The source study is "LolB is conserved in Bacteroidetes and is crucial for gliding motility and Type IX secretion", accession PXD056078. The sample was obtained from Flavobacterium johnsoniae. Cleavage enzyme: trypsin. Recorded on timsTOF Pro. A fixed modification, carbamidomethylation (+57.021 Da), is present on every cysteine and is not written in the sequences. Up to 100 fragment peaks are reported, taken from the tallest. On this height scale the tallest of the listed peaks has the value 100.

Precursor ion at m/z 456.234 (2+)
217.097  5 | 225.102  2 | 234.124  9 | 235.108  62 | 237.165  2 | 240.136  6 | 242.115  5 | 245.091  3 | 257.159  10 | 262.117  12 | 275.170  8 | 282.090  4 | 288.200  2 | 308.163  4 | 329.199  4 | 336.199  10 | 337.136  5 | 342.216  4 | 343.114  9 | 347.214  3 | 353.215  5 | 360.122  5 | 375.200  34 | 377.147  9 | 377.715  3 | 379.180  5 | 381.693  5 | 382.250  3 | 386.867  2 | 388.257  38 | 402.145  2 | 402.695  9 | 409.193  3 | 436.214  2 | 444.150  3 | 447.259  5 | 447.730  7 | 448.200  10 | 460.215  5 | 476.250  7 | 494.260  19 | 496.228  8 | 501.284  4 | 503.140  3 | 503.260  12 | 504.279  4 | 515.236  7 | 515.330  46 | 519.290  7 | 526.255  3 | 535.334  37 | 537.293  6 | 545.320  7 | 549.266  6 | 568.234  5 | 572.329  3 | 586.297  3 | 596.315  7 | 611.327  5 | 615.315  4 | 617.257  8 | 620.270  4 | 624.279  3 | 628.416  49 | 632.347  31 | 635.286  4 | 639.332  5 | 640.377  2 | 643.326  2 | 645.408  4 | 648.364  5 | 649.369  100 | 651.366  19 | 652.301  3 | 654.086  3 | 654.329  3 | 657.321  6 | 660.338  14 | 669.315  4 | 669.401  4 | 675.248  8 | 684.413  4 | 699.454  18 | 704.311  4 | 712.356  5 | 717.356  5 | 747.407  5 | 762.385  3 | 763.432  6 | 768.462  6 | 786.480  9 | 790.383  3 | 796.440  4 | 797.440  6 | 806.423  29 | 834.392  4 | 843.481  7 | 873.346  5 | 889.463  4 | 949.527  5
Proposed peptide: DFNFLQK
Conf.: 50%
Alternative assignments: DFNFIQK - 50%
Fragment annotation under the best match:
| m/z | ion |
|---|---|
| 235.108 | a2+ |
| 245.091 | b2-H2O+ |
| 275.170 | y2+ |
| 360.122 | b3-NH3+ |
| 377.147 | b3+ |
| 388.257 | y3+ |
| 503.260 | int NFLQ |
| 620.270 | b5-NH3+ |
| 632.347 | y5-NH3+ |
| 649.369 | y5+ |
| 796.440 | y6+ |